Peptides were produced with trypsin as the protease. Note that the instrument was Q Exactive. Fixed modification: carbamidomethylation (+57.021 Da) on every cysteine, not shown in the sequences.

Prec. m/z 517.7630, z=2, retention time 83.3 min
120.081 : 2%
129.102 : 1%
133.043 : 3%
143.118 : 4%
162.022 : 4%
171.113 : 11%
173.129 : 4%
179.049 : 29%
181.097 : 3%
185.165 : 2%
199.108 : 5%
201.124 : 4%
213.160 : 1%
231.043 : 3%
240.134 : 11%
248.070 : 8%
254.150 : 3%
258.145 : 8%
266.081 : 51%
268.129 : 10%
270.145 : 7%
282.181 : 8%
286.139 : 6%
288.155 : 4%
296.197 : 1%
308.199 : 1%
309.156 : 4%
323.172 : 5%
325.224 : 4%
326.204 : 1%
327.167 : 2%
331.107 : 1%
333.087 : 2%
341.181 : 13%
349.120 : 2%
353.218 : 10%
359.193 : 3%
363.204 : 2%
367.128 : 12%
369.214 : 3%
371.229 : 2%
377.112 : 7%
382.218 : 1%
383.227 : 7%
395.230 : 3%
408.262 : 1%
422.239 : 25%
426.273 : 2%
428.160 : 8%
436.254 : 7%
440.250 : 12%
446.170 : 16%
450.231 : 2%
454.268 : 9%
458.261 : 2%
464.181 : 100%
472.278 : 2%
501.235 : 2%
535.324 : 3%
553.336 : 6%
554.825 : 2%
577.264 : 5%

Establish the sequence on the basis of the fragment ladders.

The precursor, m/z 517.7630 with charge state 2+, has neutral mass 1033.511 Da.

The y-ion series, read from the C-terminus, with a start of 19.018 (water plus a proton):
y1 179.049: +160.031 = C(+57.02)
y2 266.081: +87.032 = S
y3 367.128: +101.047 = T
y4 464.181: +97.053 = P
y5 577.264: +113.083 = L/I
The whole peptide (MH+) lies 457.25 above the last y ion, matching a stretch that the mass alone does not identify

b series read N-terminus first; origin at a proton (1.007):
b2 171.113: +170.106 = perhaps A + V, or G + L/I (order unknown)
b3 258.145: +87.032 = S
b4 371.229: +113.084 = L/I
b5 458.261: +87.032 = S

The steps fix {170.106}SLSLPTSC, where a mass stands for residues that they leave open. Mass does not tell L from I, so L stands for either.

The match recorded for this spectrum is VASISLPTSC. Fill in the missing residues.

Gap 170.106 -> VA (170.106)
Calculated mass 1033.511 Da; observed 1033.511 Da.

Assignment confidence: confident, 99%
Peak identities: 133.043 is C(cam) immonium; 143.118 is a(2); 171.113 is b(2); 173.129 is SI-28 internal; 179.049 is y(1); 181.097 is PT-18 internal; 199.108 is PT internal; 201.124 is SI internal; 240.134 is b(3)-18; 248.070 is y(2)-18; 258.145 is b(3); 266.081 is y(2); 268.129 is PTS-18 internal; 270.145 is SIS-18 internal; 286.139 is PTS internal; 288.155 is SIS internal; 349.120 is y(3)-18; 353.218 is b(4)-18; 359.193 is ASIS internal; 367.128 is y(3); 371.229 is b(4); 440.250 is b(5)-18; 446.170 is y(4)-18; 458.261 is b(5); 464.181 is y(4); 553.336 is b(6)-18; 577.264 is y(5)